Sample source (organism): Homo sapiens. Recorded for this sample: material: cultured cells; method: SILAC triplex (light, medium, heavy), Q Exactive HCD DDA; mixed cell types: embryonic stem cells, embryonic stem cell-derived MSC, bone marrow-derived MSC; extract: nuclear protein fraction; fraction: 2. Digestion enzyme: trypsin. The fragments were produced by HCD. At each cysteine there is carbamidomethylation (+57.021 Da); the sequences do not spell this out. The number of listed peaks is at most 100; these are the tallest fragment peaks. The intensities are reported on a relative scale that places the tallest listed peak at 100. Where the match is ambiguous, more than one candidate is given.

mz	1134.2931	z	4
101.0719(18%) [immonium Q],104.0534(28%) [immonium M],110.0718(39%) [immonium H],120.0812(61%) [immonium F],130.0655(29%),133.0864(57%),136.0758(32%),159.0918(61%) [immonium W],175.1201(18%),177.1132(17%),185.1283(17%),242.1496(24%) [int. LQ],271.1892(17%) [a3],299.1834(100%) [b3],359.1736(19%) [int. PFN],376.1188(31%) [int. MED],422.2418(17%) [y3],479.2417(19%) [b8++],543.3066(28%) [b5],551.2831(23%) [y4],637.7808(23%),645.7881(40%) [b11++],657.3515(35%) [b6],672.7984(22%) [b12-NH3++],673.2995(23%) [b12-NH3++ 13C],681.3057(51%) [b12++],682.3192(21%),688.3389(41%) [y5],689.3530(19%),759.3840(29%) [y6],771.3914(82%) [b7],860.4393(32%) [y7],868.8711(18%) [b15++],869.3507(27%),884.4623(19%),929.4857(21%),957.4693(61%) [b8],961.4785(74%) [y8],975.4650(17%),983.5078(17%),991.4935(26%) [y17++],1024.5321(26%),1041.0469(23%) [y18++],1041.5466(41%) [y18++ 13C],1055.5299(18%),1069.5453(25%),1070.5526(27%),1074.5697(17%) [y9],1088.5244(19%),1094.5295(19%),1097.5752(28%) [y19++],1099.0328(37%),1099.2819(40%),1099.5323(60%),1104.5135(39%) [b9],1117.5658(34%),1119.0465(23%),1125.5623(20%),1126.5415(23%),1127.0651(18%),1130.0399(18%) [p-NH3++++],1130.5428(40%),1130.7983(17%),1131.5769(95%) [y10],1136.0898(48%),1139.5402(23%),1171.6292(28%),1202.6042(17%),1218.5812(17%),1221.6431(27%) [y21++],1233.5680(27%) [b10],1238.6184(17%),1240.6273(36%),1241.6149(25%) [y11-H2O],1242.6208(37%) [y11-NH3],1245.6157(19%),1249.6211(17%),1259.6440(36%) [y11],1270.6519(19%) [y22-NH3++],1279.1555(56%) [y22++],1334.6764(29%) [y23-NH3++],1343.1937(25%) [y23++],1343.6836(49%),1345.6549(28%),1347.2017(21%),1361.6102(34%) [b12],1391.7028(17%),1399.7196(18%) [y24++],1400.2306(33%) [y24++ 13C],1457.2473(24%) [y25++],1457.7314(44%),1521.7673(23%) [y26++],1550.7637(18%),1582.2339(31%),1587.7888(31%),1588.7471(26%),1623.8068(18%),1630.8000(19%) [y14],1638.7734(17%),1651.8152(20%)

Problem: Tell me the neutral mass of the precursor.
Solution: The value is 4533.143 Da, the product of (m/z − 1.00728) and 4.

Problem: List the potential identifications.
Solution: RAAPFNNWM[Oxidation]EGAMEDLQDTFIVHTIEEIQGLTTAHEQFK (99%)

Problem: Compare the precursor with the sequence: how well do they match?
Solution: The mass error is +1.4 ppm, as the calculated m/z is 1134.2915.